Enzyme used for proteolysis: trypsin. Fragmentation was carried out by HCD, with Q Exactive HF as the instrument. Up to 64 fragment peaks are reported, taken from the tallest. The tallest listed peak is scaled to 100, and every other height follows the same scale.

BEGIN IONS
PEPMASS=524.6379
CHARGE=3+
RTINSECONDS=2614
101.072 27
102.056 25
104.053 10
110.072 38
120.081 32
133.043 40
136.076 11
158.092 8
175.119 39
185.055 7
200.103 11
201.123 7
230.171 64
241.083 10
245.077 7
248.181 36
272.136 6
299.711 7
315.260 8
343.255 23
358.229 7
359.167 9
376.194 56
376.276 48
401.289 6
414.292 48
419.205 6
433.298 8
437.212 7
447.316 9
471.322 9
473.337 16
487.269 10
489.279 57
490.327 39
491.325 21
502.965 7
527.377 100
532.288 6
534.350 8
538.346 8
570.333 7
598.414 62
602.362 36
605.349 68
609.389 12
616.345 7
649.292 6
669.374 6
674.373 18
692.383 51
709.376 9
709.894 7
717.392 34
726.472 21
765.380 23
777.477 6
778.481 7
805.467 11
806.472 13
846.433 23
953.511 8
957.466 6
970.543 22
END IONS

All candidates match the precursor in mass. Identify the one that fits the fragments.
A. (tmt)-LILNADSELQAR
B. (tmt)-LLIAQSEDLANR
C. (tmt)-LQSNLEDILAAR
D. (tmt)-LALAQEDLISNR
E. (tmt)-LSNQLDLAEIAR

D, (tmt)-LALAQEDLISNR.

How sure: 99%
Fragment ions:
- 101.072: imm. Q
- 102.056: imm. E
- 158.092: y(1)-NH3
- 175.119: y(1)
- 200.103: AQ internal
- 201.123: IS internal
- 230.171: tag ion
- 245.077: ED internal
- 272.136: y(2)-NH3
- 315.260: a(1)
- 343.255: b(1)
- 359.167: y(3)-NH3
- 376.194: y(3)
- 414.292: b(2)
- 489.279: y(4)
- 527.377: b(3)
- 598.414: b(4)
- 602.362: y(5)
- 717.392: y(6)
- 726.472: b(5)
- 846.433: y(7)
- 953.511: b(7)-NH3
- 957.466: y(8)-NH3
- 970.543: b(7)